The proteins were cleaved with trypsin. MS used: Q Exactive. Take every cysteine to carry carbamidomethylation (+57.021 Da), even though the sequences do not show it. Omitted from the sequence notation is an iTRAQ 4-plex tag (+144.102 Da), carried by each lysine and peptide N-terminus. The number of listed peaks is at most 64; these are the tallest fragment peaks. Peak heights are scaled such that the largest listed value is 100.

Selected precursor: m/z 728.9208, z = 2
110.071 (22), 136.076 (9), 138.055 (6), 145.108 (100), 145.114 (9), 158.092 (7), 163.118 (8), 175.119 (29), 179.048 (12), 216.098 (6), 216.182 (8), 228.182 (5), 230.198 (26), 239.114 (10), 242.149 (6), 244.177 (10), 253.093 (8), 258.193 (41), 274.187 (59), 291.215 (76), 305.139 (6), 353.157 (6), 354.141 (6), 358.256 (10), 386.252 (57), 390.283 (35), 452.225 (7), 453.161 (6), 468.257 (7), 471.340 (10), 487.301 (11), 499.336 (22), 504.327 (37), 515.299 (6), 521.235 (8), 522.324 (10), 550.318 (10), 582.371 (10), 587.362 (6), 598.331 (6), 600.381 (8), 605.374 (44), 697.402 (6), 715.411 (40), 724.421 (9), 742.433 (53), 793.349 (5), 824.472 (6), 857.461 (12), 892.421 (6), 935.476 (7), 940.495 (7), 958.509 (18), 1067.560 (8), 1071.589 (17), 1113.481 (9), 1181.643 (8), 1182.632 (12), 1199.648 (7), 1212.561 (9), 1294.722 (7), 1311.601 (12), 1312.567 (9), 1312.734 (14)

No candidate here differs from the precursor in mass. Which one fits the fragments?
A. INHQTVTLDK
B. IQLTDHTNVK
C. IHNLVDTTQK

Candidate B: IQLTDHTNVK.

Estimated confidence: 99%
Labelled peaks: 291.215 [y1], 390.283 [y2], 504.327 [y3], 605.374 [y4], 742.433 [y5], 857.461 [y6], 958.509 [y7], 1071.589 [y8], 1199.648 [y9], 258.193 [b1], 386.252 [b2], 499.336 [b3], 600.381 [b4], 715.411 [b5], 1067.560 [b8], 274.187 [y1-NH3], 487.301 [y3-NH3], 587.362 [y4-H2O], 724.421 [y5-H2O], 940.495 [y7-H2O], 1181.643 [y9-H2O], 1182.632 [y9-NH3], 582.371 [b4-H2O], 697.402 [b5-H2O], 468.257 [b7-H2O^2], 230.198 [a1], 358.256 [a2], 471.340 [a3], 216.098 [int. TN], 239.114 [int. HT], 242.149 [int. QL], 253.093 [int. DH], 353.157 [int. HTN], 354.141 [int. TDH], 452.225 [int. HTNV], 110.071 [H immonium], 145.108 [tag ion]